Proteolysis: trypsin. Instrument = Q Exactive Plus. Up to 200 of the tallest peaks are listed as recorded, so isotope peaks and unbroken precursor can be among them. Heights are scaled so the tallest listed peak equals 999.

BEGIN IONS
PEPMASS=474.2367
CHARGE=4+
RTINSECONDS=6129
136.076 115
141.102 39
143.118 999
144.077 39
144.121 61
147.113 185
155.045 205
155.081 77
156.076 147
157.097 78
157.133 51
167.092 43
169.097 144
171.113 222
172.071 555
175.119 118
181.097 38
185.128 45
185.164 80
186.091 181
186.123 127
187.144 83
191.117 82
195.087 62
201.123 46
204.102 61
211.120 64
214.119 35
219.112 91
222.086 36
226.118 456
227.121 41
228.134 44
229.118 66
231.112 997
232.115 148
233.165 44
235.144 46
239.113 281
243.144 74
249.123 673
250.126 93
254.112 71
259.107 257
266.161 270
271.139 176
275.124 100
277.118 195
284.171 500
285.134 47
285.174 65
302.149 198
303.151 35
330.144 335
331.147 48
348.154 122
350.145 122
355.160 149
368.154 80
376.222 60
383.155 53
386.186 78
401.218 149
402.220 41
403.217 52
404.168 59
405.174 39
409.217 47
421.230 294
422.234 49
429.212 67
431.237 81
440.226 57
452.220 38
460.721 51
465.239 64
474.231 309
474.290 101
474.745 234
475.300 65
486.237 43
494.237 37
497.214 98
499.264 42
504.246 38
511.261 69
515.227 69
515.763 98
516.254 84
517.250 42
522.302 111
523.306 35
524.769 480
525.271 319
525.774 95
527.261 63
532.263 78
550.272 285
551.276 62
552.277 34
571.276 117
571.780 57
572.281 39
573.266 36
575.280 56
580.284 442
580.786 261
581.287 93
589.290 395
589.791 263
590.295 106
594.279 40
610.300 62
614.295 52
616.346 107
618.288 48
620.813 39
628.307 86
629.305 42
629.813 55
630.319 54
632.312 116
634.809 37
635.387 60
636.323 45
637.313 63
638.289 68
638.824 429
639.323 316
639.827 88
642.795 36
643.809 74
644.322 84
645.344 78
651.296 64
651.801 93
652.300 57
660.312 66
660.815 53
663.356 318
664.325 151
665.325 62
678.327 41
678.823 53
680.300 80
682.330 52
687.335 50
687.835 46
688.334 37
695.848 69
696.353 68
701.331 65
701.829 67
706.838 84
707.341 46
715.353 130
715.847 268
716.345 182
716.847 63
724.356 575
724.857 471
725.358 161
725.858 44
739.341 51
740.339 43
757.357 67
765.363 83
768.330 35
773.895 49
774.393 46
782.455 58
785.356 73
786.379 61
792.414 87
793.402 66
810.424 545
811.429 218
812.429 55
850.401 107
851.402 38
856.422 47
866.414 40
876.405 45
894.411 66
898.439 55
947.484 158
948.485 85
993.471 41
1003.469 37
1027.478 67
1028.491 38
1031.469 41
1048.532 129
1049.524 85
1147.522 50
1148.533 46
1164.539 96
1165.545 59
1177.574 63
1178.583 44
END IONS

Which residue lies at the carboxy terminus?
Residue: lysine (K).

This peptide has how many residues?
Residues: 16.

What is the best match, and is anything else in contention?
EFAVGNVETHFIEHHK, firm

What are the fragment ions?
143.118 internal AV-CO, 144.077 internal GN-CO, 144.121 internal AV-CO 13C, 147.113 y1, 157.097 internal VG, 171.113 internal AV, 172.071 internal GN, 186.123 internal NV-CO, 191.117 internal FA-CO, 201.123 internal VE-CO, 211.120 y3++, 214.119 internal NV, 219.112 internal FA, 228.134 internal AVG, 229.118 internal VE, 239.113 internal TH, 249.123 a2, 250.126 a2 13C, 259.107 b2-H2O, 266.161 y2-H2O, 271.139 internal VGN, 275.124 internal HH, 277.118 b2, 284.171 y2, 285.134 internal HF, 285.174 y2 13C, 330.144 b3-H2O, 331.147 b3-H2O 13C, 348.154 b3, 350.145 internal ETH-H2O, 368.154 internal ETH, 403.217 y3-H2O, 404.168 internal EHH, 421.230 y3, 422.234 y3 13C, 429.212 b4-H2O, 465.239 y7-H2O++, 486.237 b5-H2O, 499.264 internal THFI, 504.246 b5, 515.227 internal ETHF, 515.763 y8-H2O++, 517.250 internal IEHH, 524.769 y8++, 525.271 y8++ 13C, 525.774 y8++ 13C2, 527.261 internal HFIE, 532.263 y4-H2O, 550.272 y4, 551.276 y4 13C, 552.277 y4 13C2, 580.284 y9-H2O++, 580.786 y9-H2O++ 13C, 581.287 y9-H2O++ 13C2, 589.290 y9++, 589.791 y9++ 13C, 590.295 a6, 618.288 b6, 629.813 y10-H2O++, 630.319 y10-H2O++ 13C, 638.824 y10++, 639.323 y10++ 13C, 639.827 y10++ 13C2, 645.344 y5-H2O, 663.356 y5, 687.335 y11-NH3++, 687.835 y11-NH3++ 13C, 688.334 y11-NH3++ 13C2, 695.848 y11++, 696.353 y11++ 13C, 715.353 y12-H2O++, 715.847 y12-NH3++, 716.345 y12-NH3++ 13C, 716.847 y12-NH3++ 13C2, 724.356 y12++, 724.857 y12++ 13C, 725.358 y12++ 13C2, 725.858 y12++ 13C3, 773.895 y13++, 774.393 y13++ 13C, 792.414 y6-H2O, 793.402 y6-NH3, 810.424 y6, 811.429 y6 13C, 812.429 y6 13C2, 947.484 y7, 948.485 y7 13C, 1048.532 y8, 1177.574 y9, 1178.583 y9 13C

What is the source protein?
Methylcrotonoyl-CoA carboxylase subunit alpha, mitochondrial (MCCA, Q42523), residues 468 to 483 (other genes whose proteins hold it: 2).

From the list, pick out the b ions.
b2, b3, b5 and b6.